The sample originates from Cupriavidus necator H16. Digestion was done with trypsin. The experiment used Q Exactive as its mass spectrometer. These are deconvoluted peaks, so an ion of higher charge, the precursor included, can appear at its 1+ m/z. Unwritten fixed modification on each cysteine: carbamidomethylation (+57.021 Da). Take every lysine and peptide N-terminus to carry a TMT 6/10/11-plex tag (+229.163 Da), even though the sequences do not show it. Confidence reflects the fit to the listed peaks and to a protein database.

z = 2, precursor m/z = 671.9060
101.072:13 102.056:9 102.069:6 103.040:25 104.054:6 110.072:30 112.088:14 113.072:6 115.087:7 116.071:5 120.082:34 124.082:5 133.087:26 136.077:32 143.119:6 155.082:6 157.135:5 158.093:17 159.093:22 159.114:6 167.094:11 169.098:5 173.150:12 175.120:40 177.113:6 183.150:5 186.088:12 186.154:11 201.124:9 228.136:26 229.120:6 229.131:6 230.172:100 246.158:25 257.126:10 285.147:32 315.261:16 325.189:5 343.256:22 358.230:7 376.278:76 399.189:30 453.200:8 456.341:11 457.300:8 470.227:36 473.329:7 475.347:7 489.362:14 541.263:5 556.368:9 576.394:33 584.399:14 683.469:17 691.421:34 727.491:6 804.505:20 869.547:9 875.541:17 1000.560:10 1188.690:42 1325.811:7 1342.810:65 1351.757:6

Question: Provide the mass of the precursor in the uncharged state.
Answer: Evaluating 2 × (m/z − 1.00728) gives 1341.797 Da.

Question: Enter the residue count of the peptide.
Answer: Residues: 9.

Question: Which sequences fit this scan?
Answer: LLQVWVEAR (near certain)

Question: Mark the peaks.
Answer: 101.072 Q immonium; 102.056 E immonium; 112.088 R-NH3 immonium; 158.093 y1-NH3; 159.093 W immonium; 175.120 y1; 229.131 y2-NH3; 230.172 whole tag; 246.158 y2; 315.261 a1; 343.256 b1; 456.341 b2; 584.399 b3; 683.469 b4; 869.547 b5; 1000.560 y8; 1342.810 parent

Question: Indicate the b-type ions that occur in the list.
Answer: b1, b2, b3, b4 and b5.